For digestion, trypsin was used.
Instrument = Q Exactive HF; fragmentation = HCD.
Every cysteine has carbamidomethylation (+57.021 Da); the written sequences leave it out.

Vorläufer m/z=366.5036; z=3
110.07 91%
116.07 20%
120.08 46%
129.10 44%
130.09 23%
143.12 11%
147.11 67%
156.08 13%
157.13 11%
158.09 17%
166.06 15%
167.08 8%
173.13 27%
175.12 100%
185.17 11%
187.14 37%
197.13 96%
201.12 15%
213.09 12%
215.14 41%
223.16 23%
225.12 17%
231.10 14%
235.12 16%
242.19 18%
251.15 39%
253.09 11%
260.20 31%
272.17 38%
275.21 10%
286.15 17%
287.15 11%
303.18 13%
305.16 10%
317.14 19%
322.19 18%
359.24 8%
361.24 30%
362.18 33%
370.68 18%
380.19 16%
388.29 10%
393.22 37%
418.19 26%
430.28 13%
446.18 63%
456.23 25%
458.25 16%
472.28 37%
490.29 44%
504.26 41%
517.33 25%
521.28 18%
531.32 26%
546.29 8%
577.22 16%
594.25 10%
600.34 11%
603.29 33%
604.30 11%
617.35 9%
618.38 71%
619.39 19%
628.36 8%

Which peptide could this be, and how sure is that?
- RCEMQAFR, very high

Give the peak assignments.
120.08,F immonium
158.09,y1-NH3
175.12,y1
305.16,y2-NH3
317.14,b2
322.19,y2
393.22,y3
418.19,a3
446.18,b3
504.26,y4-NH3
521.28,y4
577.22,b4

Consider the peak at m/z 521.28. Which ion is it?
m/z 521.28 is identified as y4, representing the last 4 residues (QAFR), charge 1+.

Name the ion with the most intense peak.
mz=175.12; ion=y1; description=the last residue (R), charge 1+

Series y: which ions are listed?
y1, y2, y3 and y4.

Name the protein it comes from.
Interleukin-1 receptor antagonist protein (IL1RN, O77482), residues 30 to 37.